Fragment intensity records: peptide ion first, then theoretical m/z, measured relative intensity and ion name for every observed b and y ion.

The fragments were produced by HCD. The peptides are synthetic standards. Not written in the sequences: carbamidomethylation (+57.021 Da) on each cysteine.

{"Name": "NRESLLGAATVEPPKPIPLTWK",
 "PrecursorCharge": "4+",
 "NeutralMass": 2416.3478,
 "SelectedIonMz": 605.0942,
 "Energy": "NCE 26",
 "mz": [147.113,300.659,322.692,333.192,357.201,385.711,421.230,427.760,434.240,456.749,487.226,507.272,526.308,588.861,600.310,606.689,644.377,653.382,702.916,713.394,753.440,770.416,788.958,824.477,830.954,841.453,852.988,854.513,909.530,912.490,1013.537,1079.661,1176.714,1241.648,1305.757],
 "intensity": [8,2,2,2,5,10,19,2,2,10,11,8,2,45,100,4,29,18,26,41,91,29,81,23,2,23,94,10,6,6,2,4,10,2,2],
 "label": ["y(1)","b(5)++","y(5)++","y(2)","b(6)++","b(7)++","b(8)++","y(7)++","y(3)","b(9)++","b(4)","b(10)++","y(14)+++","y(10)++","b(5)","y(17)+++","y(5)","y(11)++","y(12)++","b(6)","y(13)++","b(7)","y(14)++","y(15)++","b(16)++","b(8)","y(16)++","y(7)","y(17)++","b(9)","b(10)","y(9)","y(10)","b(12)","y(11)"]}

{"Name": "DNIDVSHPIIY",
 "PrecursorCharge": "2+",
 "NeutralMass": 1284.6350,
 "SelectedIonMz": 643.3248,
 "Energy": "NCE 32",
 "mz": [182.081,230.077,295.165,343.161,458.188,505.302,557.257,642.361,729.393,781.348,828.461,878.400,943.488,991.484,1056.572,1104.568],
 "intensity": [34,100,16,6,11,20,4,4,6,8,12,8,31,23,10,10],
 "label": ["y(1)","b(2)","y(2)","b(3)","b(4)","y(4)","b(5)","y(5)","y(6)","b(7)","y(7)","b(8)","y(8)","b(9)","y(9)","b(10)"]}

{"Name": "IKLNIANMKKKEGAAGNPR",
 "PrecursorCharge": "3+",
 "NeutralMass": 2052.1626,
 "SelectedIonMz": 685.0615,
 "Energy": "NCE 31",
 "mz": [175.119,242.186,272.172,355.270,443.236,450.238,469.313,514.273,577.858,578.333,585.310,641.905,642.332,643.854,700.875,706.426,736.394,771.374,792.936,849.957,898.518,899.469,906.499,970.547,1026.613,1027.564,1155.659],
 "intensity": [8,25,8,10,5,10,5,12,2,8,5,10,27,5,8,8,40,25,20,52,10,18,100,5,5,10,5],
 "label": ["y(1)","b(2)","y(2)","b(3)","y(4)","y(9)++","b(4)","y(5)","b(10)++","y(11)++","y(6)","b(11)++","y(7)","y(12)++","y(13)++","b(12)++","y(14)++","y(8)","y(15)++","y(16)++","b(8)","y(9)","y(17)++","y(18)++","b(9)","y(10)","y(11)"]}

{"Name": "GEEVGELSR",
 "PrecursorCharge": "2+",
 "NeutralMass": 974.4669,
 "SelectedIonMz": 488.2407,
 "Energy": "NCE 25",
 "mz": [175.119,187.071,262.151,281.153,316.114,330.687,375.235,395.209,415.182,472.204,504.278,561.299,601.246,660.367,789.410],
 "intensity": [3,55,10,2,42,1,16,5,9,2,10,100,1,44,36],
 "label": ["y(1)","b(2)","y(2)","y(5)++","b(3)","y(6)++","y(3)","y(7)++","b(4)","b(5)","y(4)","y(5)","b(6)","y(6)","y(7)"]}

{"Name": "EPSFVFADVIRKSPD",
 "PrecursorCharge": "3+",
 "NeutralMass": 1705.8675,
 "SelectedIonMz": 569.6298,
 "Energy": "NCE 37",
 "mz": [134.045,227.103,231.098,318.130,407.743,446.225,465.256,500.775,574.309,602.326,623.843,697.377,715.410,740.893,814.478,929.505,1000.542,1147.611,1246.679],
 "intensity": [2,3,100,17,22,5,19,54,89,19,30,4,34,7,33,62,69,40,5],
 "label": ["y(1)","b(2)","y(2)","y(3)","y(7)++","y(4)","y(8)++","y(9)++","y(10)++","y(5)","y(11)++","y(12)++","y(6)","y(13)++","y(7)","y(8)","y(9)","y(10)","y(11)"]}

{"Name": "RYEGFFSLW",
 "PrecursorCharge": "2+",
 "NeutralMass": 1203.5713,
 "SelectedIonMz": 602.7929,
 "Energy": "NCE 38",
 "mz": [205.097,318.181,320.172,444.206,449.214,506.236,653.304,756.372,800.373,887.405,1000.489],
 "intensity": [100,19,4,3,20,28,72,2,33,91,24],
 "label": ["y(1)","y(2)","b(2)","b(7)++","b(3)","b(4)","b(5)","y(6)","b(6)","b(7)","b(8)"]}